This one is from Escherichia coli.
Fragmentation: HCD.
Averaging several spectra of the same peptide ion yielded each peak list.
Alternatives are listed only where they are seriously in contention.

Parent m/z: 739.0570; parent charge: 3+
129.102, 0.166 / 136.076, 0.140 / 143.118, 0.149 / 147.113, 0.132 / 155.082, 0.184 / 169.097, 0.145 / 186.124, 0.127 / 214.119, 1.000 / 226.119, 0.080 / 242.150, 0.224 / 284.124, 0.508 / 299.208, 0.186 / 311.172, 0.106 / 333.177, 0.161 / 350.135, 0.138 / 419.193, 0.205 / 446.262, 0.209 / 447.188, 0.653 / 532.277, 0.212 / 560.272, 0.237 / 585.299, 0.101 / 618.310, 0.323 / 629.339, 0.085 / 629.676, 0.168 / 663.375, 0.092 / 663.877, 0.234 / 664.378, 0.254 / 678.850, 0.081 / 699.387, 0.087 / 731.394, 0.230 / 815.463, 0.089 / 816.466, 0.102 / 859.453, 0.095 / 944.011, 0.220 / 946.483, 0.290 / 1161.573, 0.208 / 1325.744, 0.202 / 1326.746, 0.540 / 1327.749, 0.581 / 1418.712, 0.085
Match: VAAASAGGIVGSLSQSQLGDLGEK, 90%
Cleavages seen: 11 of 23
Ions assigned:
  129.102 y1-H2O
  143.118 a2
  147.113 y1
  214.119 int(AAA)
  242.150 b3
  333.177 y3
  446.262 y4
  585.299 b8
  618.310 y6
  731.394 y7
  859.453 y8
  946.483 y9
  1161.573 y11
  1418.712 y14